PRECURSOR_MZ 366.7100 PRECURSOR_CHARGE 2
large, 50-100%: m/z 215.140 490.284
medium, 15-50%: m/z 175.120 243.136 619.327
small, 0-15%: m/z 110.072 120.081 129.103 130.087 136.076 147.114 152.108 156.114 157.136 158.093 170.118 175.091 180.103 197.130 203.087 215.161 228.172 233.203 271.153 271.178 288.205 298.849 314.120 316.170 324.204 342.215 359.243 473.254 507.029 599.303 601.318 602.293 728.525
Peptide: LEMALR - probable, 90%; IEMALR - outside chance, 5%
Precursor mass error: +7.4 ppm | Bonds covered: 5 of 5 | Order not shown by the fragments: none
Labelled peaks for the leading candidate: 490.284 = y4; 215.140 = a2; 619.327 = y5; 175.120 = y1; 243.136 = b2; 359.243 = y3; 271.178 = y2-NH3; 601.318 = y5-H2O; 158.093 = y1-NH3; 473.254 = y4-NH3; 288.205 = y2; 203.087 = int(MA); 342.215 = y3-NH3; 316.170 = int(MAL); 175.091 = int(MA-CO)

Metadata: The sample originates from Homo sapiens. Proteins were proteolysed with trypsin. Method used for fragmentation: HCD.